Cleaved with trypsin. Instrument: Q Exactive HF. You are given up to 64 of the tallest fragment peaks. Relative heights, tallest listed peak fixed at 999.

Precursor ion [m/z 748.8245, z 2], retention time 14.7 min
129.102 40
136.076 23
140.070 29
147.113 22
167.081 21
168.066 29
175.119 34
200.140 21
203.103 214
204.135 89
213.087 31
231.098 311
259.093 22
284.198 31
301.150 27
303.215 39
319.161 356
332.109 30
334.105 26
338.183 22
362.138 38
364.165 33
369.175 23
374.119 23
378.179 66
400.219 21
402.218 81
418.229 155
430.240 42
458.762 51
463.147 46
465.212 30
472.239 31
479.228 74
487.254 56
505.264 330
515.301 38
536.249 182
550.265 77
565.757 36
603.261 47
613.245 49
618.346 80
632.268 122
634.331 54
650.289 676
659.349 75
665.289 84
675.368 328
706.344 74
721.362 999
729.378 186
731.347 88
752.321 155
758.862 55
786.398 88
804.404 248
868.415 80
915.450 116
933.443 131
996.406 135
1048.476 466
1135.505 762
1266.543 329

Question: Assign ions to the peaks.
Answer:
- y11, 1135.505
- y10, 1048.476
- y3, 319.161
- y5, 505.264
- y12, 1266.543
- y7, 675.368
- b2, 231.098
- y8, 804.404
- a2, 203.103
- y4, 418.229
- y9, 933.443
- y9-18, 915.450
- y2, 204.135
- y8-18, 786.398
- y6, 618.346
- y5-18, 487.254
- internal EMSD, 463.147
- y1-18, 129.102
- b3, 362.138
- b2-18, 213.087
- internal SDE, 332.109
- y3-18, 301.150
- internal MSD, 334.105
- internal DEE, 374.119
- y1, 147.113
- y7^2+, 338.183
- internal EE, 259.093
- y4-18, 400.219

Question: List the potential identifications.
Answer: TEMSDEEGLSVN[Deamidated]GK (near certain)

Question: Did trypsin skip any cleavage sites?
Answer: Zero.

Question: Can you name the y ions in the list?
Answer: y1, y2, y3, y4, y5, y6, y7, y8, y9, y10, y11 and y12.

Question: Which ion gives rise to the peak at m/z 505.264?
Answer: The m/z 505.264 peak is y5, meaning the last 5 residues (SVNGK), charge 1+.